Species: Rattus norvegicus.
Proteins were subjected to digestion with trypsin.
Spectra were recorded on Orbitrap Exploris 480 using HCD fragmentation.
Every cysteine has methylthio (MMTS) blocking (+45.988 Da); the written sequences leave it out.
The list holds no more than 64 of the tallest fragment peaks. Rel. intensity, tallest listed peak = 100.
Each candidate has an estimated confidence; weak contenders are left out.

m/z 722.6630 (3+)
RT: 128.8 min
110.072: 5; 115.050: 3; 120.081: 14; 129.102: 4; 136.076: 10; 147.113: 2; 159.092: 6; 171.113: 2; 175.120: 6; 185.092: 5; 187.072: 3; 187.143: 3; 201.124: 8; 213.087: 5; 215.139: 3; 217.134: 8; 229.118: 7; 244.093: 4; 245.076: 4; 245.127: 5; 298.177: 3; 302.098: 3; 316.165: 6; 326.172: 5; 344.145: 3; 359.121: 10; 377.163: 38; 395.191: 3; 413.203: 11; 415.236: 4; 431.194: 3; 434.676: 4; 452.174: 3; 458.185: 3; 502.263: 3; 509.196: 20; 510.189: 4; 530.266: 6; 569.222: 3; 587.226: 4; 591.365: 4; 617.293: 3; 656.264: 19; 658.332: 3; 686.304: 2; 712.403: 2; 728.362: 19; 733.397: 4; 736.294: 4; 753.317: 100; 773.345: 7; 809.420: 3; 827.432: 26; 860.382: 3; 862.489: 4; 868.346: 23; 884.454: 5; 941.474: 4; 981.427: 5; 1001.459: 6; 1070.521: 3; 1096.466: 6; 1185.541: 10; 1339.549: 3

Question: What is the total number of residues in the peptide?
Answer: Peptide length = 20 residues.

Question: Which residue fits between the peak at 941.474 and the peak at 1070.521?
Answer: The gap equals 129.047 and corresponds to glutamate (E), which has a residue mass of 129.043.

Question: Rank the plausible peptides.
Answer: DPLSPFAVGGEDLDPFGCQR
Confidence: 0.99

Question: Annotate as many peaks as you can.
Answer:
- GG internal, 115.050
- imm F, 120.081
- AV internal, 171.113
- y1, 175.120
- a2, 185.092
- GE internal, 187.072
- LS internal, 201.124
- b2, 213.087
- PF-CO internal, 217.134
- DL internal, 229.118
- GGE internal, 244.093
- ED internal, 245.076
- PF internal, 245.127
- a3, 298.177
- GED internal, 302.098
- PFA internal, 316.165
- b3, 326.172
- DLD internal, 344.145
- GGED internal, 359.121
- y6²⁺, 377.163
- b4-H2O, 395.191
- b4, 413.203
- PFAV internal, 415.236
- y7²⁺, 434.676
- y3, 452.174
- y4, 509.196
- y5, 656.264
- b7, 728.362
- y6-NH3, 736.294
- y6, 753.317
- b8-H2O, 809.420
- b8, 827.432
- y7, 868.346
- b9, 884.454
- b10, 941.474
- y8, 981.427
- b11, 1070.521
- y9, 1096.466
- b12, 1185.541
- y12, 1339.549

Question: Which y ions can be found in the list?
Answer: y1, y3, y4, y5, y6, y7, y8, y9 and y12.

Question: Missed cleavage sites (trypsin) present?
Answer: No missed sites.

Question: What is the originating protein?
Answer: Proteasome inhibitor PI31 subunit (Psmf1, Q5XIU5), residues 186 to 205.

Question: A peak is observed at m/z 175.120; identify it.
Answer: What appears at m/z 175.120 is y1, namely the last residue (R), charge 1+.